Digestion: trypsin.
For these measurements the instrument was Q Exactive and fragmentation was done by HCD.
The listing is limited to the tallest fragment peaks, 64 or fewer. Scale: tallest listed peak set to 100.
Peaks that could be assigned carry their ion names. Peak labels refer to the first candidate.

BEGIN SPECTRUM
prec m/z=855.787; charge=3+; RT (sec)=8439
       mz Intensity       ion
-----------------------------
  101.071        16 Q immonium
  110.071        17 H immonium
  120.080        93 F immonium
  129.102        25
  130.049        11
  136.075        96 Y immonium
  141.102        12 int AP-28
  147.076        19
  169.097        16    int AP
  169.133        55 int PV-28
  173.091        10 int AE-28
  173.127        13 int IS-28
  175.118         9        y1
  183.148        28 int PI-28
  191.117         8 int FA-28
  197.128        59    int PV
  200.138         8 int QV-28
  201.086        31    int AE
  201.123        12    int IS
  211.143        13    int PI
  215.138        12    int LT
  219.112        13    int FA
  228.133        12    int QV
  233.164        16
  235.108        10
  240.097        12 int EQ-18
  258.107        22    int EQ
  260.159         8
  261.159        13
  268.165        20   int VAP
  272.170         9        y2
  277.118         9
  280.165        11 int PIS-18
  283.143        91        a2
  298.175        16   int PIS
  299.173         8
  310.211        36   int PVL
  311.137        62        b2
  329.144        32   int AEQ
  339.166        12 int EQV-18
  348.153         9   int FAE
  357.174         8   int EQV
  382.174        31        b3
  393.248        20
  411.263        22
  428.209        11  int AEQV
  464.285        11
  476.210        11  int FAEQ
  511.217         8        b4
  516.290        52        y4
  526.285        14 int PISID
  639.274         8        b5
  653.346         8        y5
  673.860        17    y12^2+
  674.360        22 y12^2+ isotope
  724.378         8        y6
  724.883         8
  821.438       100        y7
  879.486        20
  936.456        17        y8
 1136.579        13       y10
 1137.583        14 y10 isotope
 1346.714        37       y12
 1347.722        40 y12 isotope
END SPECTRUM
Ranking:
1. YFAEQVAPVLTPISIDPAHPFPR (0.99)
Chemical formula: C122H181N29O32; Theoretical neutral mass: 2564.3427 Da; Backbone bonds with an ion: 13 of 22; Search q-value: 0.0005; Neutral mass: 2564.339 Da